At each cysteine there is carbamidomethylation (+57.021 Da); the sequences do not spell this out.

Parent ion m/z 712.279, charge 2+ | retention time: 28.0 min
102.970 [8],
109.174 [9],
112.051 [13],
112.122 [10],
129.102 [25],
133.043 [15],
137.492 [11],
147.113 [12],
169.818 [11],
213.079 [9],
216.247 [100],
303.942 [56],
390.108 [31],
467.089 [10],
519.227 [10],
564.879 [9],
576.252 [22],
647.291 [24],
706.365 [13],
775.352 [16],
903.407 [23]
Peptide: CNDMQQAGSCPR (99%)
Formula: C52H86N20O21S3 | Theoretical neutral mass: 1422.5439 Da | Matched intensity: 32% | Cleavages seen: 6 of 11 | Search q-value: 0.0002 | Protein: RING finger protein unkempt homolog (Unk, Q8BL48) | Location: 299-310 | Species: Mus musculus | Residues the ladder does not order: C1-D3, S9-R12
Fragment annotation: 519.227 (y4); 576.252 (y5); 647.291 (y6); 775.352 (y7); 903.407 (y8); 390.108 (b3); 133.043 (a1)

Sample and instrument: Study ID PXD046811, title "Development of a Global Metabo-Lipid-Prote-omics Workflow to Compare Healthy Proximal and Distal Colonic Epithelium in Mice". The sample was taken from Mus musculus. Recorded for this sample: genotype: wild type; health: healthy. Protease used: trypsin. Peptides were fragmented with HCD and the spectra were recorded on Q Exactive HF-X.